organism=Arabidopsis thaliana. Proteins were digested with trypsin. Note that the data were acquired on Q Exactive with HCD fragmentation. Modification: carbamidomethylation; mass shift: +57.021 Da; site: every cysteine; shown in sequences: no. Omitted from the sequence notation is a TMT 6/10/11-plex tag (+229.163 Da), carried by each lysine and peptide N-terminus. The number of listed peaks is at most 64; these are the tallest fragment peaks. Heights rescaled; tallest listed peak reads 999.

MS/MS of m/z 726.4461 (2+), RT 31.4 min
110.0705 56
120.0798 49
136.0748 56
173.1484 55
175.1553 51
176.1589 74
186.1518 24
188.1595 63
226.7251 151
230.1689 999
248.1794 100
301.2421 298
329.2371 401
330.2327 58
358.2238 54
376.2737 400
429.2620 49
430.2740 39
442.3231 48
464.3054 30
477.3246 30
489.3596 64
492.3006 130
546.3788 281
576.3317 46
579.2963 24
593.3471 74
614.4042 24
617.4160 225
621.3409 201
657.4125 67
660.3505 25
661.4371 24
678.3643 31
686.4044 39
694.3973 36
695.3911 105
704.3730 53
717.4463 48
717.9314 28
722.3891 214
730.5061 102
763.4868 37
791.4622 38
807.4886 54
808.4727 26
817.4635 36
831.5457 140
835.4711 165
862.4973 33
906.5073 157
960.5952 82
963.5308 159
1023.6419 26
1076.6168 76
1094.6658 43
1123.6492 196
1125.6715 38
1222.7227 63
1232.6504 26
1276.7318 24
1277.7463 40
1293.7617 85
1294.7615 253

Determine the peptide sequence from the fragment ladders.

Given a precursor m/z of 726.4461 and a charge of 2+, the neutral mass equals 1450.878 Da.

Reading from the C-terminal end, the y series starts at water plus a proton (19.018):
y1 376.2737: +357.2559 = K(+229.16)
y2 489.3596: +113.0859 = L/I
y3 546.3788: +57.0192 = G
y4 617.4160: +71.0372 = A
y5 730.5061: +113.0901 = L/I
y6 831.5457: +101.0396 = T
y7 960.5952: +129.0495 = E
y8 1123.6492: +163.0540 = Y
MH+ minus the last y ion: 328.24 = V with the terminal +229.16

Reading the b ions from the N-terminus, with a proton (1.007) as the start:
b1 329.2371: +328.2298 = V with the terminal +229.16
b2 492.3006: +163.0635 = Y
b3 621.3409: +129.0403 = E
b4 722.3891: +101.0482 = T
b5 835.4711: +113.0820 = L/I
b6 906.5073: +71.0362 = A
b7 963.5308: +57.0235 = G
b8 1076.6168: +113.0860 = L/I
Whole peptide (MH+, less water) minus the last b ion: 357.26 = K(+229.16)

The peptide matched here is VYETLAGIK; its mass is calculated as 1450.880 Da. Note that the steps do not separate L from I.

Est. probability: 99%
Ion assignments: 230.1689 whole tag; 329.2371 b1; 376.2737 y1; 301.2421 a1; 546.3788 y3; 617.4160 y4; 722.3891 b4; 621.3409 b3; 1123.6492 y8; 835.4711 b5; 963.5308 b7; 906.5073 b6; 831.5457 y6; 492.3006 b2; 730.5061 y5; 960.5952 y7; 1076.6168 b8; 593.3471 a3; 489.3596 y2; 136.0748 imm. Y; 807.4886 a5; 704.3730 b4-H2O; 717.4463 precursor-H2O^2; 694.3973 a4; 817.4635 b5-H2O; 464.3054 a2; 717.9314 precursor-NH3^2